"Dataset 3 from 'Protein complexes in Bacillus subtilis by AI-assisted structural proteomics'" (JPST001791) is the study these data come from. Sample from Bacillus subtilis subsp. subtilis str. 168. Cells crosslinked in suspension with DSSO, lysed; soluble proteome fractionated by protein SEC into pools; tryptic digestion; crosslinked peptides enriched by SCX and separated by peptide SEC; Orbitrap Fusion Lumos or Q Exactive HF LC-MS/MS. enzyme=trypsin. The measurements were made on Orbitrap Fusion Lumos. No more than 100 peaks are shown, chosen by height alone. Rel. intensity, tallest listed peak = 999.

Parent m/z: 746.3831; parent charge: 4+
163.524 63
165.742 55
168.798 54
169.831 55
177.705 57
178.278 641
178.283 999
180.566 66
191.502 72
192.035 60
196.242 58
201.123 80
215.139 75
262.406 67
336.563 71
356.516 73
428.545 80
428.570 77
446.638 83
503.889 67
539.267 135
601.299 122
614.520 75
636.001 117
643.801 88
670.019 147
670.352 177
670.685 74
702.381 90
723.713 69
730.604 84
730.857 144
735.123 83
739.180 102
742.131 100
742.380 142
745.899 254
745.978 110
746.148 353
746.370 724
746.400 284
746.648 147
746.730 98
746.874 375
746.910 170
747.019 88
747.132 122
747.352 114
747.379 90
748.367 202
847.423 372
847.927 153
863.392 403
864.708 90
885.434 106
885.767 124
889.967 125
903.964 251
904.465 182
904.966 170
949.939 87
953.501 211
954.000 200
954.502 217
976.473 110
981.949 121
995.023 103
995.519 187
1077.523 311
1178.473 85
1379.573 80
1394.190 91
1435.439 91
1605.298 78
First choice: SSLPHGVASDKLIESGDLVTLDFGAYYK, 0.90
Formula: C135H208N32O44
Calculated monoisotopic mass: 2981.5022 Da
Precursor mass error: +0.4 ppm
Explained intensity: 32%
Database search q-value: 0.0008
From protein: Uncharacterized peptidase YqhT (yqhT, P54518)
Protein positions: 191-218
Taxon: Bacillus subtilis
Neutral mass: 2981.503 Da
Peak annotations: 601.299 y5 | 748.367 y6 | 863.392 y7 | 976.473 y8 | 1077.523 y9 | 539.267 y9 2+ | 847.423 b17 2+ | 903.964 b18 2+ | 953.501 b19 2+ | 636.001 b19 3+ | 995.023 b20-H2O 2+ | 995.519 b20-NH3 2+ | 742.131 precursor-NH3 4+ | 742.380 precursor-NH3 4+ M+1 | 847.927 b17 2+ M+1 | 904.465 b18 2+ M+1 | 904.966 b18 2+ M+2 | 954.000 b19 2+ M+1 | 954.502 b19 2+ M+2